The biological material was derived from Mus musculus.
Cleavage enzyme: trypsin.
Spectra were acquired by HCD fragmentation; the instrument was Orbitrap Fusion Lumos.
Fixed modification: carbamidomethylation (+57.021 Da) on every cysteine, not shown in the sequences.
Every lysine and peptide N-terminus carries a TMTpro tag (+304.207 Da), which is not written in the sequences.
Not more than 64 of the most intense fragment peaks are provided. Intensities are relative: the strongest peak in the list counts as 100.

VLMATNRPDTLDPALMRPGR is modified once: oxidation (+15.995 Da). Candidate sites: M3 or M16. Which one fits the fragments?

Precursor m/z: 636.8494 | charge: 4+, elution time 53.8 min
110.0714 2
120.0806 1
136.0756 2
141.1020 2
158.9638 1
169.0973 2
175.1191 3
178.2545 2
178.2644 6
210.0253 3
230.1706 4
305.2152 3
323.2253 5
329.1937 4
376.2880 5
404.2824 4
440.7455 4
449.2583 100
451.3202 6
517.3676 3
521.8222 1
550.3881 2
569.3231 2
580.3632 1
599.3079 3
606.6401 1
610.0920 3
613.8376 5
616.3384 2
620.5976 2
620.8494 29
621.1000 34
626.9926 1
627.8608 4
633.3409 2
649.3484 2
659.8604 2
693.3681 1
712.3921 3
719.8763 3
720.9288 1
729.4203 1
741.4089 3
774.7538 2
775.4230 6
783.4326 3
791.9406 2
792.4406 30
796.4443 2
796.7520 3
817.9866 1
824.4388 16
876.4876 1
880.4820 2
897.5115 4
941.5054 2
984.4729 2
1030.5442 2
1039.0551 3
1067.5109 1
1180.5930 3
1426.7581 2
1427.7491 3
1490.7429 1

ion(s): y8++ at 449.2583, y11++ at 613.8376 and b12++ at 824.4388 | fits: M3 | does not fit: M16. VLM(ox)ATNRPDTLDPALMRPGR, with M3 as the site.

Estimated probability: 0.99
Fragment ions: 141.1020 = internal-PA-CO, 169.0973 = internal-PA, 175.1191 = y1, 305.2152 = intact tag, 329.1937 = y3, 376.2880 = a1, 404.2824 = b1, 440.7455 = y8-NH3++, 449.2583 = y8++, 517.3676 = b2, 569.3231 = internal-PALMR, 599.3079 = y5-NH3, 613.8376 = y11++, 616.3384 = y5, 620.8494 = prec-CH4SO++++, 621.1000 = prec-CH4SO++++ isotope, 659.8604 = b9++, 712.3921 = y6-NH3, 719.8763 = y13++, 729.4203 = y6, 783.4326 = y7-NH3, 824.4388 = b12++, 880.4820 = y8-NH3, 897.5115 = y8, 1030.5442 = b16++